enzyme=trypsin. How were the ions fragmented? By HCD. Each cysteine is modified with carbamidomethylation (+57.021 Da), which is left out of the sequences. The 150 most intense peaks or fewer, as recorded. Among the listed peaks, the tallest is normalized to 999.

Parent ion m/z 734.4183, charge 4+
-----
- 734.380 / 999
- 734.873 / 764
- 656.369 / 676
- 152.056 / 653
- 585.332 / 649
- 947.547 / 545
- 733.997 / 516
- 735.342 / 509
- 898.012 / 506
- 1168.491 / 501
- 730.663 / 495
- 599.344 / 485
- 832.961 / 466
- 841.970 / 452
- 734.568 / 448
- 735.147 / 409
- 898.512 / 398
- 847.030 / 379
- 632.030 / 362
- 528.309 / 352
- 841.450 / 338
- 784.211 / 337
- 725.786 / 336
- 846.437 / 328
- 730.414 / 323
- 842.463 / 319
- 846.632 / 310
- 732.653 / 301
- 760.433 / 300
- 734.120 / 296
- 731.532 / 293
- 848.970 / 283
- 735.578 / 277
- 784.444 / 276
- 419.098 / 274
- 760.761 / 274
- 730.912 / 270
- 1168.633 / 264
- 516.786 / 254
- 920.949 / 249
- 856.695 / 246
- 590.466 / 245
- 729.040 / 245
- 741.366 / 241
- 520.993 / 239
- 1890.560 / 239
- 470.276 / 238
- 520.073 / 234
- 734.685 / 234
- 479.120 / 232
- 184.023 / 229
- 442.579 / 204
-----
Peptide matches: {"VTFPVRVFHLLGVDTLVVTNAAGGLNPK": "60%", "another sequence or form": "40%"}
Marked peaks:
* 528.31 = y5
* 585.33 = y6
* 632.03 = b17+++
* 656.37 = y7
* 760.43 = b21+++
* 760.76 = b21+++ isotope
* 832.96 = b15-NH3++
* 841.45 = y9
* 898.01 = b16++
* 898.51 = b16++ isotope
* 947.55 = b17++